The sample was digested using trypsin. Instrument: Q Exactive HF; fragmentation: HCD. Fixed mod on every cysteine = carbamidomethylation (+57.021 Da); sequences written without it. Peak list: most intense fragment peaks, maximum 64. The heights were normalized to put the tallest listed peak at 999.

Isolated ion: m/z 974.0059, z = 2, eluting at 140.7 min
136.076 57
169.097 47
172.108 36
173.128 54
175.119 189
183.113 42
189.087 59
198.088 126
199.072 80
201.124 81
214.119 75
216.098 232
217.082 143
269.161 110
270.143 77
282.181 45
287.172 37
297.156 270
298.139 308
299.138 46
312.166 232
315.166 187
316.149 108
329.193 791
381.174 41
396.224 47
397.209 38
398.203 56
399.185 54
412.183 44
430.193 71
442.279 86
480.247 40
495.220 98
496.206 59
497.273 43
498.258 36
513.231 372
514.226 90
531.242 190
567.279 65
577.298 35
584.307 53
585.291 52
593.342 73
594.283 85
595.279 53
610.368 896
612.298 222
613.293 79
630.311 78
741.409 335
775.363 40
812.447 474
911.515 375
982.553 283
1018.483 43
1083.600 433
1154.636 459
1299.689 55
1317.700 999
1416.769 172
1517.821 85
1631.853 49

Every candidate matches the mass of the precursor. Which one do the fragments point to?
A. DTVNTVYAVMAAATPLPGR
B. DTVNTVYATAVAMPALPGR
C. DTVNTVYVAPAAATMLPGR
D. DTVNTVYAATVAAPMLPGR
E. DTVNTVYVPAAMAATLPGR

Best fit: B

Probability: 99%
Fragment assignments: 175.119 y1, 329.193 y3, 442.279 y4, 610.368 y6, 741.409 y7, 812.447 y8, 911.515 y9, 982.553 y10, 1083.600 y11, 1154.636 y12, 1317.700 y13, 1416.769 y14, 1517.821 y15, 1631.853 y16, 217.082 b2, 316.149 b3, 430.193 b4, 531.242 b5, 630.311 b6, 312.166 y3-NH3, 593.342 y6-NH3, 1299.689 y13-H2O, 199.072 b2-H2O, 298.139 b3-H2O, 412.183 b4-H2O, 513.231 b5-H2O, 612.298 b6-H2O, 775.363 b7-H2O, 1018.483 b10-H2O, 189.087 a2, 169.097 internal-PA, 173.128 internal-TV-CO, 183.113 internal-TV-H2O, 198.088 internal-NT-H2O, 201.124 internal-TV, 214.119 internal-VN, 216.098 internal-NT, 282.181 internal-PAL, 297.156 internal-TVN-H2O, 315.166 internal-TVN, 136.076 Imm-Y